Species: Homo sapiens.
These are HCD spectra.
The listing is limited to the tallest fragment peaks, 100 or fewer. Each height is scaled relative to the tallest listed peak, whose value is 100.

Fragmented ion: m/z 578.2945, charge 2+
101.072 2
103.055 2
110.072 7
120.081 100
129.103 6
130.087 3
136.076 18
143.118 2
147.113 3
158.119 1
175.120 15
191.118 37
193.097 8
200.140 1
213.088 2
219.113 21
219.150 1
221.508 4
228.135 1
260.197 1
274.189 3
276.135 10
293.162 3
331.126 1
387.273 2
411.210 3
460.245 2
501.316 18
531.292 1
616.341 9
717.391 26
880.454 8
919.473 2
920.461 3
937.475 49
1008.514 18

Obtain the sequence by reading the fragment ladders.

With a charge of 2+, the precursor at m/z 578.2945 amounts to 1154.574 Da as a neutral molecule.

y series, C-terminal end first, starting from the mass of water plus a proton (19.018):
y1 175.120: +156.102 = R
y2 274.189: +99.069 = V
y3 387.273: +113.084 = L/I
y4 501.316: +114.043 = N
y5 616.341: +115.025 = D
y6 717.391: +101.050 = T
y7 880.454: +163.063 = Y
y8 937.475: +57.021 = G
y9 1008.514: +71.039 = A
Spacing between the final y ion and MH+: 147.07 = F

Reading from the N-terminal end, the b series starts at a proton (1.007):
b2 219.113: +218.106 = a gap that could be A + F
b3 276.135: +57.022 = G

The peptide assignment is FAGYTDNLVR, for which the calculated mass is 1154.572 Da. The steps do not tell L from I, so the letters chosen there are not shown by the ladders.

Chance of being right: 99%
Peak identities: 120.08 [imm. F]; 937.48 [y8]; 191.12 [a2]; 717.39 [y6]; 219.11 [b2]; 1008.51 [y9]; 136.08 [imm. Y]; 501.32 [y4]; 175.12 [y1]; 276.14 [b3]; 616.34 [y5]; 880.45 [y7]; 274.19 [y2]; 919.47 [y8-18]; 387.27 [y3]; 331.13 [TDN internal]; 200.14 [NL-28 internal]; 228.14 [NL internal]